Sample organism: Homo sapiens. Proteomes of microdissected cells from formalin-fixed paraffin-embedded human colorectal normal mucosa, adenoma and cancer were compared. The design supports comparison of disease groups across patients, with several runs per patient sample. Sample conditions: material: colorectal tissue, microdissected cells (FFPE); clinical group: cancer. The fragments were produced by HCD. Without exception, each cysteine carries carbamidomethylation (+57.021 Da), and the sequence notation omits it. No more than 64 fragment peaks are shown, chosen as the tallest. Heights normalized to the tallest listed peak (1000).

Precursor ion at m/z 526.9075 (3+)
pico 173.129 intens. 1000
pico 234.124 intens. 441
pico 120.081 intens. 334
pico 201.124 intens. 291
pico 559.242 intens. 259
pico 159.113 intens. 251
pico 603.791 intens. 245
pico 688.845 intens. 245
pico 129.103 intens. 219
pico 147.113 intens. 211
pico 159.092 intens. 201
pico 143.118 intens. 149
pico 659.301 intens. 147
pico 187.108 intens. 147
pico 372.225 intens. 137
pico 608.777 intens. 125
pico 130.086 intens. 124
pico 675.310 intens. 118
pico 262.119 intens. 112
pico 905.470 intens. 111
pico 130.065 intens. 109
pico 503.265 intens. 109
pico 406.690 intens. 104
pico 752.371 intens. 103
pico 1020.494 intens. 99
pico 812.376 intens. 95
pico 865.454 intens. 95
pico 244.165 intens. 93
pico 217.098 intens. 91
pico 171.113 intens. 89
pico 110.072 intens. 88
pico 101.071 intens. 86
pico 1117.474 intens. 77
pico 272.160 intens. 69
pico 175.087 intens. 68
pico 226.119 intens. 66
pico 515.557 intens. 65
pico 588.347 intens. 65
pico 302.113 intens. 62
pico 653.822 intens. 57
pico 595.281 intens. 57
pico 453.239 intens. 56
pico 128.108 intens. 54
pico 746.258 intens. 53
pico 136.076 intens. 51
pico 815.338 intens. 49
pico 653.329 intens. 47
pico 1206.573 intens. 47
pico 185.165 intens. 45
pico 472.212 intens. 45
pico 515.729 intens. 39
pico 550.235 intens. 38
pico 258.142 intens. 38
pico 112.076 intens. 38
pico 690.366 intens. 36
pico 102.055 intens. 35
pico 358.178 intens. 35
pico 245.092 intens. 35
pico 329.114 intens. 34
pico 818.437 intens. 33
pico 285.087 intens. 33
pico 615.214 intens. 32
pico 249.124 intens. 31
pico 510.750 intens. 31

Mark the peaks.
101.071 is immonium Q, 110.072 is immonium H, 120.081 is immonium F, 129.103 is y1-H2O, 130.086 is y1-NH3, 147.113 is y1, 234.124 is a2, 245.092 is b2-NH3, 258.142 is y2-NH3, 262.119 is b2, 372.225 is y3, 406.690 is y7(2+), 472.212 is y8(2+), 503.265 is y4, 515.729 is y9(2+), 550.235 is y10-H2O(2+), 559.242 is y10(2+), 608.777 is y11(2+), 659.301 is y12(2+), 675.310 is y6, 812.376 is y7, 1117.474 is y10

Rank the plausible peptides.
NFTVSSMHGDMPQK (confidence 99%)
Another precursor seems to contribute: TVAVWDSETGERVK/3 at m/z 526.27, with 201.124 is b2, 272.160 is b3, 588.347 is y5, 818.437 is y7, 905.470 is y8, 1020.494 is y9, 1206.573 is y10